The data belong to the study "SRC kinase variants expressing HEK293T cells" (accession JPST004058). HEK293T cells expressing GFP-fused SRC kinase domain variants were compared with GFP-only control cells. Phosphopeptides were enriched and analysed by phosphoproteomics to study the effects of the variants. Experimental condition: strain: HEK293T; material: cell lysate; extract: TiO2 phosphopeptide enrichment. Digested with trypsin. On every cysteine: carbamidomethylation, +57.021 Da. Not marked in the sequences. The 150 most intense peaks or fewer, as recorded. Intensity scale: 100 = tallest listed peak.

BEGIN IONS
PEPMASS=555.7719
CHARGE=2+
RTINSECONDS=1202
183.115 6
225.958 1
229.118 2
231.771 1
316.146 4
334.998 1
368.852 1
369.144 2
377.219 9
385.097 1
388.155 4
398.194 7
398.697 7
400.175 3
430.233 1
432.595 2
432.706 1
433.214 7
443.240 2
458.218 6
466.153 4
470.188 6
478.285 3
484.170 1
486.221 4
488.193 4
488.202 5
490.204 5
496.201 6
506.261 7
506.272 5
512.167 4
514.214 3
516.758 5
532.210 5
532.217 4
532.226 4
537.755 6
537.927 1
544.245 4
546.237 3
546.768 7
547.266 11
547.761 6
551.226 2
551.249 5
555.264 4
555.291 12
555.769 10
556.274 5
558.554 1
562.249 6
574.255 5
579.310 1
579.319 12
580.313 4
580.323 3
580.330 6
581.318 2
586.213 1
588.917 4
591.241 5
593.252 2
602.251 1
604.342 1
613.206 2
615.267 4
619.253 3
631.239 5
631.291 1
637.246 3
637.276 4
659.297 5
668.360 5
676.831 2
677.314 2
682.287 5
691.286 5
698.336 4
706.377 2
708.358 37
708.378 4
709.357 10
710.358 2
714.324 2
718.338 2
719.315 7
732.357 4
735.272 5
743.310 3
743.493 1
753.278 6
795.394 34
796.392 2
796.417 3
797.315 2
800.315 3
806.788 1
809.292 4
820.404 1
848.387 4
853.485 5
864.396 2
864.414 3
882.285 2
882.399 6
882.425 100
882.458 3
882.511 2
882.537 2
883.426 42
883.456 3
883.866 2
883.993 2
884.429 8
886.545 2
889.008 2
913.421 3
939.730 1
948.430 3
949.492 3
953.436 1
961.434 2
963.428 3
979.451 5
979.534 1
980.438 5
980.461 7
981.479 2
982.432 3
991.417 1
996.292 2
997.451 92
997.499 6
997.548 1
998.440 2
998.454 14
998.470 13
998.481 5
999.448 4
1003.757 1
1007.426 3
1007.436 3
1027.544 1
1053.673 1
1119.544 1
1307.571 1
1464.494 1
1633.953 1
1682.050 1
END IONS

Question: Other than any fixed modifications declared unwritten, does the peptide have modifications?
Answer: No, none to report.

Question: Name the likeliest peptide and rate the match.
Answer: LDSSETTMVK
P(correct): 99%

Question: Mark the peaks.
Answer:
b2	229.118
b3	316.146
y3	377.219
y7^2	398.194
y7^2 isotope	398.697
y8-H2O^2	432.706
int TTMV	433.214
b5-H2O	514.214
b5	532.226
precursor-H2O^2	546.768
precursor-NH3^2	547.266
precursor^2	555.769
precursor^2 isotope	556.274
y5	579.319
y5 isotope	580.323
b6-H2O	615.267
y6	708.358
y6 isotope	709.357
y6 2nd isotope	710.358
y7	795.394
y7 isotope	796.392
y8-H2O	864.414
y8	882.425
y9-H2O	979.451
y9-NH3	980.438
y9	997.451

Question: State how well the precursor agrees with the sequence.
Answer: A theoretical m/z of 555.7710 puts the error at +1.6 ppm.

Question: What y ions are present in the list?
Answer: y3, y5, y6, y7, y8 and y9.